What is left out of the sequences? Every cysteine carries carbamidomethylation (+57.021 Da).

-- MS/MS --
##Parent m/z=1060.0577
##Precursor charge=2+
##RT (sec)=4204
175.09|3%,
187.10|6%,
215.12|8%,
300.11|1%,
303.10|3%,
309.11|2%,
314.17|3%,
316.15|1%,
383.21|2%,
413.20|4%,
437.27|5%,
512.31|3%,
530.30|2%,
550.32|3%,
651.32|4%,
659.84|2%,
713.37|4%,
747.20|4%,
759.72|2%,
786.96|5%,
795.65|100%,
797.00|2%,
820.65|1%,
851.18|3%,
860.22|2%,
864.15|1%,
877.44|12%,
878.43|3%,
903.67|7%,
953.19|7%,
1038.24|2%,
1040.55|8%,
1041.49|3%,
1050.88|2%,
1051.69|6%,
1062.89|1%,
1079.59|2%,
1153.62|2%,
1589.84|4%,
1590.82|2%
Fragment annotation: 175.09 = y1; 550.32 = y4; 651.32 = y5; 877.44 = y7; 1040.55 = y8; 1153.62 = y9; 1589.84 = y13; 795.65 = y13++; 903.67 = y15++; 953.19 = y16++; 215.12 = b2; 314.17 = b3; 530.30 = b5; 1079.59 = b10; 383.21 = b4-H2O; 512.31 = b5-H2O; 187.10 = a2; 878.43 = y7 M+1; 1041.49 = y8 M+1; 1590.82 = y13 M+1
Possible sequences: {"TLVSEPPNKLYPETFVER": 0.99}
Modifications: none
Molecular formula: C97H151N23O30
Monoisotopic mass: 2118.0997 Da
Precursor error: +0.5 ppm
Bonds covered: 9 of 17
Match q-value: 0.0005
Neutral mass: 2118.101 Da
Residues the ladder does not order: T1-L2, S4-E5, P6-K9, P12-E13, F15-E17

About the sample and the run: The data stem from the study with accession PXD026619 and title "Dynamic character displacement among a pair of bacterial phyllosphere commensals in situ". Species in the dataset: Rhizobium sp. Leaf68 and Sphingomonas sp. Leaf257. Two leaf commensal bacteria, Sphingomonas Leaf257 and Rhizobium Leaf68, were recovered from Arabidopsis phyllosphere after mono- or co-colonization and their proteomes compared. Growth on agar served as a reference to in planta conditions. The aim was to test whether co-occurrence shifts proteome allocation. Digestion was done with trypsin. Fragment spectra were generated by HCD and measured on Orbitrap Fusion. The fragment scans are low resolution (about ±0.5 m/z).